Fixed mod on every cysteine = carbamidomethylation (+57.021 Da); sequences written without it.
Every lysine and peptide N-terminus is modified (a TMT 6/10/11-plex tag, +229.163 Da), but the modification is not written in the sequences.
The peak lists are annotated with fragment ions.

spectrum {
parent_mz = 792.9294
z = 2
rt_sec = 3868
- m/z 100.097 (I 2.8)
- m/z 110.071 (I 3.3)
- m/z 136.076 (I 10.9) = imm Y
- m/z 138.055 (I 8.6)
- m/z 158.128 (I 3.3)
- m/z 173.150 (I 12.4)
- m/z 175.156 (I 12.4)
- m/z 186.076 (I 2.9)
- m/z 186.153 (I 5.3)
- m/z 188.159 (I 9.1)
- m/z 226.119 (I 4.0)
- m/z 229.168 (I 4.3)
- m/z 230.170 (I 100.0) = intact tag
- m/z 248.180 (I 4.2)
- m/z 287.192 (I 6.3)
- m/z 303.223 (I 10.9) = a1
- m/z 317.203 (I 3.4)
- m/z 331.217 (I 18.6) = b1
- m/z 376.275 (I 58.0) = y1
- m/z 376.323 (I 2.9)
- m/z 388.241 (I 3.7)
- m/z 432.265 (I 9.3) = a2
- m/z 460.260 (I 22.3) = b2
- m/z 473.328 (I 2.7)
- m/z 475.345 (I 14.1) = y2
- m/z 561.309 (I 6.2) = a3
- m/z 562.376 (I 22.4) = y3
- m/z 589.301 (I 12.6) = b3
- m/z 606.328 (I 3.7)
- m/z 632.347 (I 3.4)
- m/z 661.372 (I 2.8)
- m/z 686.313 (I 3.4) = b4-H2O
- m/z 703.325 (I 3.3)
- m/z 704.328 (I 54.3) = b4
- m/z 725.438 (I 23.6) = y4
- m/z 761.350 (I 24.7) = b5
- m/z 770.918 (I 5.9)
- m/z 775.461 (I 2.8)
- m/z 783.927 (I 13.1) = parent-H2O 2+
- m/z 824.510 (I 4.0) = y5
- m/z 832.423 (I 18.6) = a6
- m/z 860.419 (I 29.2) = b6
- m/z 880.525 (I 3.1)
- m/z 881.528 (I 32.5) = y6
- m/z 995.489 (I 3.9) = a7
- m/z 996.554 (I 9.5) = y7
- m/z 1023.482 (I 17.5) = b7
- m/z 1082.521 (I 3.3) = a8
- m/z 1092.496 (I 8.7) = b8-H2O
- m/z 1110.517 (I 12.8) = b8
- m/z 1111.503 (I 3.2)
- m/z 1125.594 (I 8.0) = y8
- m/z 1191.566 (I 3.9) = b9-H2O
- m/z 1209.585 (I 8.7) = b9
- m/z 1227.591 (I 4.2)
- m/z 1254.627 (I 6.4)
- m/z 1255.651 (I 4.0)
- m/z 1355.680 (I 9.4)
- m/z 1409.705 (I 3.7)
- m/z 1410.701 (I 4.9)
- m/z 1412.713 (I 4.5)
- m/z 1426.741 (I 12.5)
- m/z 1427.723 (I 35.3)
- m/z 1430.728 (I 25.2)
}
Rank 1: TEEDGVYSVK (secure, 99%)
Monoisotopic mass: 1583.8448 Da
Mass error: -0.4 ppm
Backbone bonds with an ion: 9 of 9
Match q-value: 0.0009
Observed mass: 1583.844 Da
Stretches of unproven order: none

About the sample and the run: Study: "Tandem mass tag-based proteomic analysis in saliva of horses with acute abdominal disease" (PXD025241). The sample material stems from Equus caballus. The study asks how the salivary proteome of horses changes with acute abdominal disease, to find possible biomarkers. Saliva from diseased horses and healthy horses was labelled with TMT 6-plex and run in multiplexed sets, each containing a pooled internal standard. The sample: material: saliva; mixed conditions: acute abdominal disease and healthy horses with pooled internal standard. Enzyme: trypsin. Mass spectrometer used: Q Exactive Plus.